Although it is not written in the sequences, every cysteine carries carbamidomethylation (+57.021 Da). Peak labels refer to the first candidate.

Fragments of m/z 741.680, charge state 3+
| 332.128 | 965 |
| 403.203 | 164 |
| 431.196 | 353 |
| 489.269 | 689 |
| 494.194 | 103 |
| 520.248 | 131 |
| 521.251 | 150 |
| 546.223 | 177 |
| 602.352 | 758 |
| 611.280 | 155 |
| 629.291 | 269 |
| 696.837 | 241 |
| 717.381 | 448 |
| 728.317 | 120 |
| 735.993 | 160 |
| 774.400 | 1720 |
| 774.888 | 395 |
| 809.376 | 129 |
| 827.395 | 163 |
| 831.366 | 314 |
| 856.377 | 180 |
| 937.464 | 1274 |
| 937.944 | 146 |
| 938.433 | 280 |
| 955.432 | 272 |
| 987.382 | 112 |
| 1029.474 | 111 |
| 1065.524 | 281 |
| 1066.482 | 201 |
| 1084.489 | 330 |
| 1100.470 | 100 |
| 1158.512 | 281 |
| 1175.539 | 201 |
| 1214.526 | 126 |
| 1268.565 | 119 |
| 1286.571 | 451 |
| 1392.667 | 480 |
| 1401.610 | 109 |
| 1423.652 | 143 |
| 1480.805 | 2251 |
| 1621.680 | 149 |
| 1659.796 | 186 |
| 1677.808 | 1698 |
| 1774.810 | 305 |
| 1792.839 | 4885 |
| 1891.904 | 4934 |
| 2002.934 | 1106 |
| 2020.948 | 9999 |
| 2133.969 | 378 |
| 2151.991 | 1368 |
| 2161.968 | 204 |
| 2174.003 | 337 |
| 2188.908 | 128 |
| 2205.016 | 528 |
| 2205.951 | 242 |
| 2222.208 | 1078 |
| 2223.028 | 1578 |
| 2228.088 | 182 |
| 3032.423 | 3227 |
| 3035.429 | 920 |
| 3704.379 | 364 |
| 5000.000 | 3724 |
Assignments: 489.269 is y5, 602.352 is y6 +I, 717.381 is y7 +D, 774.400 is y8 +G, 937.464 is y9 +Y, 1065.524 is y10 +Q, 1392.667 is y13 +PTE, 696.837 is y13++, 774.888 is y14++ +R, 1677.808 is y15 +E, 1792.839 is y16 +D, 1891.904 is y17 +V, 2020.948 is y18 +E, 2151.991 is y19 +M, 332.128 is b3 +AME, 431.196 is b4 +V, 546.223 is b5 +D, 831.366 is b7 +ER, 1029.474 is b9 +PT, 1158.512 is b10 +E, 1286.571 is b11 +Q, 1621.680 is b14 +YGD, 1659.796 is y15-H2O, 937.944 is y17-NH3++, 2002.934 is y18-H2O, 2133.969 is y19-H2O, 1268.565 is b11-H2O, 403.203 is a4, 2223.028 is precursor
Match: AMEVDERPTEQYGDIGGLDK [99%]
Mods: none | Molecular formula: C93H147N25O36S | Calculated mass: 2222.0161 Da | Intensity explained: 68% | Cleavages seen: 14 of 19 | Observed mass: 2222.018 Da

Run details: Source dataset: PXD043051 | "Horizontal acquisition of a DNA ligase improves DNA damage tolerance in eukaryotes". Sample organism: Adineta vaga. Conditions of this sample: material: whole animal soluble protein extract. Enzymatic digestion was performed using trypsin. Instrument | timsTOF Pro.